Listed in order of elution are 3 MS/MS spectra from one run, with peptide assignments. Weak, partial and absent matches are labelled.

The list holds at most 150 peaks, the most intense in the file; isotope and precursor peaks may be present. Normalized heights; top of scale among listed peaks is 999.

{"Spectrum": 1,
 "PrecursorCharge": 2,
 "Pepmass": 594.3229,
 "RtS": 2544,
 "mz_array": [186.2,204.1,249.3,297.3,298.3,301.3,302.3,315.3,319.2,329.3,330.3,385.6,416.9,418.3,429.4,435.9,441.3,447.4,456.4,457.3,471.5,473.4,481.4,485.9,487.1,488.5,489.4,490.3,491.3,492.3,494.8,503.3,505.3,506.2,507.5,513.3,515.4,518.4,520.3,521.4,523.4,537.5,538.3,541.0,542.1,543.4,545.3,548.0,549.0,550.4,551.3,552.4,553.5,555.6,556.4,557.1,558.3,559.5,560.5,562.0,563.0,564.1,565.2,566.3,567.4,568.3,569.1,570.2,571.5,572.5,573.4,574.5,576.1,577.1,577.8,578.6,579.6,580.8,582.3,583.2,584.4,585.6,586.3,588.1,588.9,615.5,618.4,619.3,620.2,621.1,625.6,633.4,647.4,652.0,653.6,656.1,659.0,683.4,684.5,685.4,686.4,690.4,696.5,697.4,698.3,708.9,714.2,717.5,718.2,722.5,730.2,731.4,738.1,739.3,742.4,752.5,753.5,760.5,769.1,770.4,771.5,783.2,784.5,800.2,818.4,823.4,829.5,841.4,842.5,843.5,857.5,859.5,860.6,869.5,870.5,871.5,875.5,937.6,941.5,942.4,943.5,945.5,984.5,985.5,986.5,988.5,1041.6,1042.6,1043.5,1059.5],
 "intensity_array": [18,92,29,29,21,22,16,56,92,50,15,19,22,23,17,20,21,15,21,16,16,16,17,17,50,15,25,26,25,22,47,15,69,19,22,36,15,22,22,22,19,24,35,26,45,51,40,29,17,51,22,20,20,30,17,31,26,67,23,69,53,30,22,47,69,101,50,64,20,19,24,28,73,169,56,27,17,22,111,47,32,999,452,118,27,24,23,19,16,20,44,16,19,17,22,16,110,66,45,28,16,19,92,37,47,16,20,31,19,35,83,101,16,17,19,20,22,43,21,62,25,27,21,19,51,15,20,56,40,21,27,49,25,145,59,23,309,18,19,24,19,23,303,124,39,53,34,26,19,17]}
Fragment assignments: 204.1 (y_2) | 319.2 (y_3) | 418.3 (y_4) | 505.3 (y_5) | 618.4 (y_6) | 731.4 (y_7) | 859.5 (y_8) | 570.2 (b_5) | 683.4 (b_6) | 770.4 (b_7) | 869.5 (b_8) | 984.5 (b_9) | 1041.6 (b_10) | 752.5 (b_7-18) | 585.6 (parent-18^2) | 506.2 (y_5+i) | 771.5 (b_7+i) | 860.6 (y_8+i) | 870.5 (b_8+i) | 985.5 (b_9+i) | 1042.6 (b_10+i)
ID: RGDQILSVN(deam)GK, probability 99%
Calculated monoisotopic mass: 1186.6306 Da
Mass error: +0.5 ppm
Stretches of unproven order: R1-D3

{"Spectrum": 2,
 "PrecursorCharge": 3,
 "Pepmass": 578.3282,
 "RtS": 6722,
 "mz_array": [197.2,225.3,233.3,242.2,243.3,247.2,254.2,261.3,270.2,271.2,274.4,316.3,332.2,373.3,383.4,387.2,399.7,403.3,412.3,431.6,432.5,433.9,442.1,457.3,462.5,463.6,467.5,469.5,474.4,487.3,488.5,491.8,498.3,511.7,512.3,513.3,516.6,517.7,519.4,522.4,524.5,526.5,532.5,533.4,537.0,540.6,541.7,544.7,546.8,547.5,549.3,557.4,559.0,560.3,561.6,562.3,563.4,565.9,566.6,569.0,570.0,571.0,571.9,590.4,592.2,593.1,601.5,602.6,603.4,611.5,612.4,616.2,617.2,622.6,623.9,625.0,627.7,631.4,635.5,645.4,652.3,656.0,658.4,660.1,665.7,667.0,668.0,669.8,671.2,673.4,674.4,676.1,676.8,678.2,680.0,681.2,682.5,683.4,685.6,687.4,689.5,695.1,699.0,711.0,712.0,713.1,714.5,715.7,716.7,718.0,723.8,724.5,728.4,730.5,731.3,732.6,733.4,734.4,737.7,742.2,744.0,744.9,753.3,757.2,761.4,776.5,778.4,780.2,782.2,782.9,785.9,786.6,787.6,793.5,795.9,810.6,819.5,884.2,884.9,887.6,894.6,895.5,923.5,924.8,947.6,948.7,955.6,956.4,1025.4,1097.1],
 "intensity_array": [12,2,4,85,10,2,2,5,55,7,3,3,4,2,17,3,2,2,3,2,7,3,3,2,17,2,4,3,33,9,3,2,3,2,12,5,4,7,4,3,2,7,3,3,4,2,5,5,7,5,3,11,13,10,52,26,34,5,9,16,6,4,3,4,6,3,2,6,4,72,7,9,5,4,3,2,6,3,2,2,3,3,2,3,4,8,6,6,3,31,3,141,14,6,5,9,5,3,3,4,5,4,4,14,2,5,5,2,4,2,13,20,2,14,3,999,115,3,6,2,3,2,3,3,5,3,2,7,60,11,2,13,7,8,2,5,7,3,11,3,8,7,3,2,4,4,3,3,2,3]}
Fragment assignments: 673.4 (y_6) | 676.1 (y_12^2) | 732.6 (y_13^2) | 782.2 (y_14^2) | 270.2 (b_2) | 474.4 (b_8^2) | 242.2 (a_2) | 674.4 (y_6+i)
ID: (cam)-LVLEVAQHLGENVVR, probability 85%
Calculated monoisotopic mass: 1731.9632 Da
Mass error: -0.2 ppm
Stretches of unproven order: E4-H8, G10-R15

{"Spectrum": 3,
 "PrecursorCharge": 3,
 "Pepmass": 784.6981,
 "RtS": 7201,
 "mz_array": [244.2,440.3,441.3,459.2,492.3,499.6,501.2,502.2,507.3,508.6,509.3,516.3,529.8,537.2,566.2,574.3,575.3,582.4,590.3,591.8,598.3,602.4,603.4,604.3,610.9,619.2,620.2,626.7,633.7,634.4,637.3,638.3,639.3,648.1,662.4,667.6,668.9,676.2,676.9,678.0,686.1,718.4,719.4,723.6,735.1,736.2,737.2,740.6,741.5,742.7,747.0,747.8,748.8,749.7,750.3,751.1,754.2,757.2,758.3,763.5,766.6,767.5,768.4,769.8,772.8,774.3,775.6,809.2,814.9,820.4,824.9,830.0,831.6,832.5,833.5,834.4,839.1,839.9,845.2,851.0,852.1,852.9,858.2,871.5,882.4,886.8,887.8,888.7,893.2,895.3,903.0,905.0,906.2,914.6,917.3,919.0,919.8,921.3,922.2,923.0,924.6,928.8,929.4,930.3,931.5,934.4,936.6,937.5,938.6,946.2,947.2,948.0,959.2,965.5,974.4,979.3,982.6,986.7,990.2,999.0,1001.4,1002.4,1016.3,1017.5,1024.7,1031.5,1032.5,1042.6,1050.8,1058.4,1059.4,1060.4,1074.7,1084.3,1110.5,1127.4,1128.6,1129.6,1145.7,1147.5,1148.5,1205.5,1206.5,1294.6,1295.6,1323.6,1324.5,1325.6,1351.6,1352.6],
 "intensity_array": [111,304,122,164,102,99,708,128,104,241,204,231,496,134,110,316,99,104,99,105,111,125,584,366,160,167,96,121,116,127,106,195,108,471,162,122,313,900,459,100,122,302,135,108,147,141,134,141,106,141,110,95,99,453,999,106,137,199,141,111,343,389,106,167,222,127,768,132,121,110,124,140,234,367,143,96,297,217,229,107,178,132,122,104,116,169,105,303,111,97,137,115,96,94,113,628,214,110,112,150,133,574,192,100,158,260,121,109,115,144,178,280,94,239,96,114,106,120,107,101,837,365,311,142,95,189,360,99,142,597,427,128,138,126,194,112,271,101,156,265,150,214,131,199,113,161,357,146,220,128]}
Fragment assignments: -
ID: not identified

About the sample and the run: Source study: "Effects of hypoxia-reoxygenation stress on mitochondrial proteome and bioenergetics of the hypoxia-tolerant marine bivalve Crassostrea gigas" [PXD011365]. Sample origin: Magallana gigas. Recorded for this sample: material: gill mitochondria; extract: phosphoprotein-enriched mitochondrial proteins. The proteins underwent trypsin digestion. Precursor fragmentation: CID. MS2 resolution: low (0.5 m/z tolerance).